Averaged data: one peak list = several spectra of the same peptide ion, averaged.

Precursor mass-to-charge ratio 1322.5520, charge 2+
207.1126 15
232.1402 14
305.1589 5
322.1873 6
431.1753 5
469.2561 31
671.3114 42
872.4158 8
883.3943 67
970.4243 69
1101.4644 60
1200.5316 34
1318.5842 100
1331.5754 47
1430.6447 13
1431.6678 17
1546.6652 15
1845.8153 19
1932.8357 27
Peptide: AYENSFSGN(+0.98)QDVMVMSPDSDFFR, probable, 95%
Modified residues: deamidation on N9 | Chemical formula: C114H162N28O41S2 | Calculated monoisotopic mass: 2643.0894 Da | Bond coverage: 9 of 22 | Taxon: Escherichia coli | Order not shown by the fragments: A1-D11, P17-D18, S19-D20, F22-R23
Assigned peaks:
- 322.19: y2
- 469.26: y3
- 671.31: y5
- 883.39: y7
- 970.42: y8
- 1101.46: y9
- 1200.53: y10
- 1331.58: y11
- 1430.64: y12
- 305.16: y2-NH3
- 207.11: a2
- 1431.67: y12 13C

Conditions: The biological source of the sample is Escherichia coli. Ion dissociation was performed by HCD.